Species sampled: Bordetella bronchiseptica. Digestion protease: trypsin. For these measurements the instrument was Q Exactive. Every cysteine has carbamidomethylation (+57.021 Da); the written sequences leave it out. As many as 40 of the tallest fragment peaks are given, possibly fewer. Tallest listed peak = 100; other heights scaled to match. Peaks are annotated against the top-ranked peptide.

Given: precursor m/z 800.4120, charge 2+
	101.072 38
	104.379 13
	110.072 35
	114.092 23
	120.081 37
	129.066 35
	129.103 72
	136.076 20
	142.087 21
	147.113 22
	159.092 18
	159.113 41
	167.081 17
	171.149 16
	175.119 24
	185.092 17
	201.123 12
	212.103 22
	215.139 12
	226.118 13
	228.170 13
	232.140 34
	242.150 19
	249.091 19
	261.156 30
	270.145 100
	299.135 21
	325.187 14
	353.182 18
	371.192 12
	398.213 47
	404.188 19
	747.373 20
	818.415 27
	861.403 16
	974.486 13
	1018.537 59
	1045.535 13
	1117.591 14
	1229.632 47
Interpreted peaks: y(1) 147.11, y(3) 261.16, y(4) 398.21, y(7) 747.37, y(8) 818.42, y(10) 1018.54, y(12) 1229.63, b(1) 142.09, b(2) 270.15, b(3) 371.19, y(1)-H2O 129.10, b(3)-H2O 353.18, a(1) 114.09, a(2) 242.15, internal SL 201.12, internal PN 212.10, internal PNS 299.14, Q immonium 101.07, H immonium 110.07, Y immonium 136.08
Suggested sequence: [+27.9949]-IQTPNSLASYVHGGK (85%); else other (15%)
Monoisotopic mass: 1598.8053 Da; Bonds covered: 9 of 14; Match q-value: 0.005; Source protein: Elongation factor Ts (tsf, Q7WJ93); Location: 146-160; Taxon: Bordetella bronchiseptica; Precursor neutral mass: 1598.809 Da